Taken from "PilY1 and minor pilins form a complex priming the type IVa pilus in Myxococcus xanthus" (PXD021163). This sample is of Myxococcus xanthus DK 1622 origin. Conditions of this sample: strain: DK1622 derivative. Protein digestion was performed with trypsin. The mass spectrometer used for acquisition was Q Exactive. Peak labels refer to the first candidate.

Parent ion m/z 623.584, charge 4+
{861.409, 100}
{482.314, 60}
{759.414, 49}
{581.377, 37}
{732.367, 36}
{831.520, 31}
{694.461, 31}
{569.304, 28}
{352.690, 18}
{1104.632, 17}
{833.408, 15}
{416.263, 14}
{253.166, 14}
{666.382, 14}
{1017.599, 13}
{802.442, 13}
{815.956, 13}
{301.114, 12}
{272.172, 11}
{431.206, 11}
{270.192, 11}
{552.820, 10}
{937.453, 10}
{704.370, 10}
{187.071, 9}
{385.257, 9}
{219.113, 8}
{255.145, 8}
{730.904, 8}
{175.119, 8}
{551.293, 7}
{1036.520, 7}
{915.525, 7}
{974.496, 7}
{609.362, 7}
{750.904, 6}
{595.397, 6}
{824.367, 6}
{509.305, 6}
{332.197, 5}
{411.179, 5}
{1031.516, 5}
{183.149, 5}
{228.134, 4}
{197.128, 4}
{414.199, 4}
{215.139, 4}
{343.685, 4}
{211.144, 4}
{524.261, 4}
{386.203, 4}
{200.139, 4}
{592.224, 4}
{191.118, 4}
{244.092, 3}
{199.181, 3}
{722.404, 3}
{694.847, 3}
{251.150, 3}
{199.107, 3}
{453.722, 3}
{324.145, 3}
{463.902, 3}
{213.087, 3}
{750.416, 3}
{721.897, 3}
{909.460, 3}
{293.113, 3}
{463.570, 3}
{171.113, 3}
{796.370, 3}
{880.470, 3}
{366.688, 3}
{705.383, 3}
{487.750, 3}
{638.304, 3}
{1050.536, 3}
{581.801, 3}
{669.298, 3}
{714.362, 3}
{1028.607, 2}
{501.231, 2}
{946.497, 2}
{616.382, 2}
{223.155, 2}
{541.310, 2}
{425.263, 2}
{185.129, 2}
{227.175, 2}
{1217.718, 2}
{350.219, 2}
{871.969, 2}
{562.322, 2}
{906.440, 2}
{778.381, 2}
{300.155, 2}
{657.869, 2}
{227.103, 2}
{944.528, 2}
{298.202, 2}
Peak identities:
171.113,internal-IG
175.119,y1
183.149,internal-PL-CO
187.071,internal-GE
197.128,internal-VP
200.139,internal-NL-CO
211.144,internal-PL
213.087,internal-PD
223.155,internal-HI-CO
228.134,internal-NL
244.092,internal-EN
251.150,internal-HI
253.166,b2-NH3
255.145,y2-NH3
270.192,b2
272.172,y2
293.113,internal-YE
300.155,internal-EIG
301.114,internal-GEN
324.145,internal-WH
350.219,b3-NH3
366.688,b6 2+
385.257,y3
411.179,internal-SWH
414.199,internal-IGEN
416.263,y7 2+
431.206,b7 2+
482.314,y4
487.750,b8 2+
509.305,y8 2+
524.261,internal-LSWH
541.310,a5
551.293,b5-H2O
552.820,y9 2+
569.304,b5
581.377,y5
592.224,internal-PDSYE
609.362,y10 2+
657.869,y11-NH3 2+
666.382,y11 2+
694.461,y6
704.370,a6
714.362,b6-H2O
721.897,y12-H2O 2+
722.404,y12-H2O 2+ 13C
730.904,y12 2+
732.367,b6
750.416,y13-H2O 2+
750.904,y13-NH3 2+
759.414,y13 2+
815.956,y14 2+
831.520,y7
861.409,b7
871.969,y15-NH3 2+
880.470,y15 2+
946.497,a8
974.496,b8
1017.599,y8
1031.516,b9
1104.632,y9
1217.718,y10
Sequence: IRPDSYEIGENLSWHIVPLPR
Probability correct: 99%
Modifications: none
Matched intensity: 80%
Cleavages seen: 17 of 20
Protein: Methyl-accepting chemotaxis protein (MCP) signaling domain (MXAN_3453, Q1D6S3)
Residues: 158-178
Order not shown by the fragments: I1-R2, P3-S5